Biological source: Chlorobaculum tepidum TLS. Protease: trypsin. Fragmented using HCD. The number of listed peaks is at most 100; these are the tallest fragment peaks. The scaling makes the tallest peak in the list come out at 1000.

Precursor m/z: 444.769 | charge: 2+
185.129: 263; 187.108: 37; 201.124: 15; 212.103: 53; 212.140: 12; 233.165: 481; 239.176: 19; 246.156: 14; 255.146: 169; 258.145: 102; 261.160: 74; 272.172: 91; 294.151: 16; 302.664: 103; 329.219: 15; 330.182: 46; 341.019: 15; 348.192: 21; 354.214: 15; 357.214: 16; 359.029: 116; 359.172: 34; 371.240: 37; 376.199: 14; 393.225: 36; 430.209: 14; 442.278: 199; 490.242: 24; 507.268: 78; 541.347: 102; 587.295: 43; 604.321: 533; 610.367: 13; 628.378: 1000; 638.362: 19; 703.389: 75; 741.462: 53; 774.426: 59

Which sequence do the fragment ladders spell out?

Precursor at m/z 444.769 and 2+, hence neutral mass 887.523 Da.

y series from the C-terminal end, starting value H2O + H+ (19.018):
y2 272.172: +253.154 = perhaps P + R (order unknown)
y3 371.240: +99.068 = V
y4 442.278: +71.038 = A
y5 541.347: +99.069 = V
y6 628.378: +87.031 = S
y7 741.462: +113.084 = L/I
The gap from the last y ion to the whole peptide (MH+) is 147.07, which corresponds to F

Starting from a proton (1.007), the b series reads from the N-terminus:
b2 261.160: +260.153 = perhaps F + L/I (order unknown)
b3 348.192: +87.032 = S

Reading, N- to C-terminus: FLSVAV<gap 253.154> (unresolved stretches are given as masses). I and L are not distinguished.

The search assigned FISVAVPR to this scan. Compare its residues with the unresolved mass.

PR weighs 253.154, for the gap of 253.154.
Total: 887.523 Da calculated, 887.523 Da from the precursor.

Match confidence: 0.99
Explained peaks: {"187.108": "internal-SV", "201.124": "internal-IS", "233.165": "a2", "255.146": "y2-NH3", "258.145": "internal-SVA", "261.160": "b2", "272.172": "y2", "330.182": "b3-H2O", "348.192": "b3", "354.214": "y3-NH3", "357.214": "internal-SVAV", "371.240": "y3", "442.278": "y4", "541.347": "y5", "610.367": "y6-H2O", "628.378": "y6", "741.462": "y7"}
Apparently also in the isolation window: LAVPNFAR, 2+, precursor 444.26. Ions: b2 185.129, y2 246.156, y3 393.225, y4 507.268, y5 604.321, y6 703.389, y7 774.426